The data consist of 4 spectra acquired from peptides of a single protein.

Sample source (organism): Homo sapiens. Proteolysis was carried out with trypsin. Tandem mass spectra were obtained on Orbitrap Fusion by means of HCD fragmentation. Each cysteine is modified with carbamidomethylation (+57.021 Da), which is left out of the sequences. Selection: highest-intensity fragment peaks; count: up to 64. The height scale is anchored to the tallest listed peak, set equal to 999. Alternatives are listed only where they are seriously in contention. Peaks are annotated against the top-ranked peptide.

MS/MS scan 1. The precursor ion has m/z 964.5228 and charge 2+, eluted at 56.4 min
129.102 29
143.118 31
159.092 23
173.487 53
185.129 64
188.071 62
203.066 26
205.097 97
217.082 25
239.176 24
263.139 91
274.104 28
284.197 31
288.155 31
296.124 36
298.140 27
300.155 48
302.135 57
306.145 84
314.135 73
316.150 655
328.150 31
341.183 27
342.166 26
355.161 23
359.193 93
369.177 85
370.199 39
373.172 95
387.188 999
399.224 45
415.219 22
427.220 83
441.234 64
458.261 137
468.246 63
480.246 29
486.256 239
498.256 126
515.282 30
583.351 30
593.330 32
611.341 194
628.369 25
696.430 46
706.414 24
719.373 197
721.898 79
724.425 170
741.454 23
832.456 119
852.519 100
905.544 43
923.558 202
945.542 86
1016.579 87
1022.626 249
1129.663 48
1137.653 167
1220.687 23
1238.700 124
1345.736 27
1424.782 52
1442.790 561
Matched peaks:
ion	m/z
y1	205.10
y2	306.15
y6	719.37
y7	832.46
y8	945.54
y9	1016.58
y10	1129.66
y12	1345.74
y13	1442.79
y13 2+	721.90
b2	203.07
b3	316.15
b4	387.19
b5	486.26
y13-H2O	1424.78
b3-H2O	298.14
b4-H2O	369.18
b5-H2O	468.25
a3	288.16
a4	359.19
a5	458.26
internal-LA	185.13
internal-SE	217.08
internal-LAV	284.20
internal-PSE-H2O	296.12
internal-DLA	300.16
internal-PSE	314.14
internal-DLAV	399.22
internal-PSEL	427.22
internal-PSELA	498.26
internal-PSELAL	611.34
imm(W)	159.09
Interpretation: SDLAVPSELALLKAVDTW
Confidence in the match: confident
Runners-up: none

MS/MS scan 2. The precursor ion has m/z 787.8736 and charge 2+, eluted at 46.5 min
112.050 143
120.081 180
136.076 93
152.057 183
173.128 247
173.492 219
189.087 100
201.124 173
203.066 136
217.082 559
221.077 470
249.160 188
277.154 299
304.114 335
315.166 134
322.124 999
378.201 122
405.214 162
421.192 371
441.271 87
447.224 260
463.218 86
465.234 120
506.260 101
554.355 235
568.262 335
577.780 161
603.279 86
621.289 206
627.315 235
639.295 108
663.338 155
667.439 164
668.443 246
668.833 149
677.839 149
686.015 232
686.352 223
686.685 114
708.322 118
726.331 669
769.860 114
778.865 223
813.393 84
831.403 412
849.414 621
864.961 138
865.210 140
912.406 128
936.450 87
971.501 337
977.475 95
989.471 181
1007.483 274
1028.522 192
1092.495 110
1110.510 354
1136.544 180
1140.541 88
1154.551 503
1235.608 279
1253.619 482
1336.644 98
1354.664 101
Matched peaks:
ion	m/z
y2	221.08
y3	322.12
y4	421.19
y5	568.26
y6	639.30
y7	726.33
y8	912.41
y10	1110.51
b2	277.15
b3	378.20
b4	465.23
b6	663.34
b7	849.41
b8	936.45
b9	1007.48
b10	1154.55
b11	1253.62
b12	1354.66
y2-H2O	203.07
y3-H2O	304.11
y6-H2O	621.29
y7-H2O	708.32
y10-H2O	1092.50
b4-H2O	447.22
b7-H2O	831.40
b9-H2O	989.47
b10-H2O	1136.54
b11-H2O	1235.61
b12-H2O	1336.64
a2	249.16
parent-H2O 2+	778.87
internal-VT-CO	173.13
internal-TS	189.09
internal-VT	201.12
internal-TD	217.08
internal-SAFV	405.21
internal-FVTD	463.22
imm(F)	120.08
imm(Y)	136.08
Interpretation: IYTSPTWSAFVTDS
Confidence in the match: confident
Runners-up: none

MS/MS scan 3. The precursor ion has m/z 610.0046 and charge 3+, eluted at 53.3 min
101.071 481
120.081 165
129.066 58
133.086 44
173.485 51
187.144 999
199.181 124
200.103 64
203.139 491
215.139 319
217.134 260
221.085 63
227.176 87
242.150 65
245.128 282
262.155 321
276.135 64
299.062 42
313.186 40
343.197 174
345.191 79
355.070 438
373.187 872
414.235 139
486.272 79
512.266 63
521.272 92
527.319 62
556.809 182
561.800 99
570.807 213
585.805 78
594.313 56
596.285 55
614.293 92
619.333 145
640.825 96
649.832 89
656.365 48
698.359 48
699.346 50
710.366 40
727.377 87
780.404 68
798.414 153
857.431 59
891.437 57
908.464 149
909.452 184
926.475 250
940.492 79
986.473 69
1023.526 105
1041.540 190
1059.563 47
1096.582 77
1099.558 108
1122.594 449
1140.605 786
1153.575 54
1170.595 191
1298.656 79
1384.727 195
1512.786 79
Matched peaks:
ion	m/z
y2	203.14
b2	215.14
b3	343.20
b4	414.24
b5	527.32
b6	656.37
b8	940.49
b9	1041.54
b9 2+	521.27
b10	1140.61
b10 2+	570.81
b11 2+	619.33
b12	1384.73
b13	1512.79
b9-H2O	1023.53
b9-H2O 2+	512.27
b10-H2O	1122.59
b10-H2O 2+	561.80
a2	187.14
internal-LL-CO	199.18
internal-QA	200.10
internal-PF-CO	217.13
internal-LL	227.18
internal-LQ	242.15
internal-PF	245.13
internal-FQ	276.14
internal-LQA	313.19
internal-PFQ	373.19
internal-PFQL	486.27
imm(Q)	101.07
imm(F)	120.08
Interpretation: TLQALEFHTVPFQLLA
Confidence in the match: confident
Runners-up: none

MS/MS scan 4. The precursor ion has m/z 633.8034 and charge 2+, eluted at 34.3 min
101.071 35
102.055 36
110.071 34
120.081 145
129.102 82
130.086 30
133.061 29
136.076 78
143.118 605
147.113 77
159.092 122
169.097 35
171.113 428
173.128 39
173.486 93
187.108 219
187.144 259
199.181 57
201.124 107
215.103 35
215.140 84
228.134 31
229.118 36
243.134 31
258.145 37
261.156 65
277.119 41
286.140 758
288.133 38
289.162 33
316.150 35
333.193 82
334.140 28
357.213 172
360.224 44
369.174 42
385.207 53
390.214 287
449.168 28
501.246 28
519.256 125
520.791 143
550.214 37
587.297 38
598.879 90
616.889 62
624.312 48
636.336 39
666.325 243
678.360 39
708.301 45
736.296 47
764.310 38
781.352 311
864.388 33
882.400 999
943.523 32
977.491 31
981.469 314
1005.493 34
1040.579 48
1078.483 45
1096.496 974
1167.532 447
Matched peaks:
ion	m/z
y1	147.11
y2	333.19
y3	390.21
y4	519.26
y5	666.33
y6	781.35
y7	882.40
y8	981.47
y9	1096.50
y10	1167.53
b2	171.11
b3	286.14
b4	385.21
y1-H2O	129.10
y1-NH3	130.09
y4-H2O	501.25
y7-H2O	864.39
y9-H2O	1078.48
a2	143.12
a3	258.15
a4	357.21
internal-VT-CO	173.13
internal-DV-CO	187.11
internal-VT	201.12
internal-DV	215.10
internal-FE	277.12
internal-DVT	316.15
internal-FEG	334.14
internal-DFEG	449.17
imm(E)	102.06
imm(F)	120.08
imm(W)	159.09
Interpretation: VADVTDFEGWK
Confidence in the match: confident
Runners-up: none

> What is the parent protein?
Galectin-3-binding protein (LGALS3BP, Q08380).

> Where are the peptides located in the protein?
SDLAVPSELALLKAVDTW (311-328), TLQALEFHTVPFQLLA (377-392), IYTSPTWSAFVTDS (408-421), VADVTDFEGWK (531-541).

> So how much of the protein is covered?
Covered residues: 59/585 (10%).